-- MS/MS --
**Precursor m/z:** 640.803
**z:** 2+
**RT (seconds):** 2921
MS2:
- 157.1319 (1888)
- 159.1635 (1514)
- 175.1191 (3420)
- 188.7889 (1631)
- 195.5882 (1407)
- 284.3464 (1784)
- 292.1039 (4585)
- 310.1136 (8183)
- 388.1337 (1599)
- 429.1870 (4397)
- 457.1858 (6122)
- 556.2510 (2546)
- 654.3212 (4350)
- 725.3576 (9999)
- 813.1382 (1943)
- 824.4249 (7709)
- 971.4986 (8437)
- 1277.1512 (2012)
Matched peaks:
ion	m/z
y1	175.1191
y6	654.3212
y7	725.3576
y8	824.4249
y9	971.4986
b3	310.1136
b4	457.1858
b5	556.2510
b3-H2O	292.1039
a4	429.1870
Rank 1: GDHFVAGTTYGR
P(correct): 0.90
Theoretical neutral mass: 1279.5945 Da
Species: Aquifex aeolicus
Termini: one end was not made by the enzyme
Order not fixed by the main ion series: G1-H3, G7-G11

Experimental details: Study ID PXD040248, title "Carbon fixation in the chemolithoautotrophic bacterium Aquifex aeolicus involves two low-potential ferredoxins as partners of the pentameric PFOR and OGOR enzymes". The sample originates from Aquifex aeolicus. The sample: strain: VF5; material: cells; medium: SME mineral medium with thiosulfate under H2/CO2; time: late exponential phase; extract: total protein extract (5% SDS), S-Trap digestion. The proteins underwent trypsin digestion. The instrument was Q Exactive, and the fragmentation method was HCD.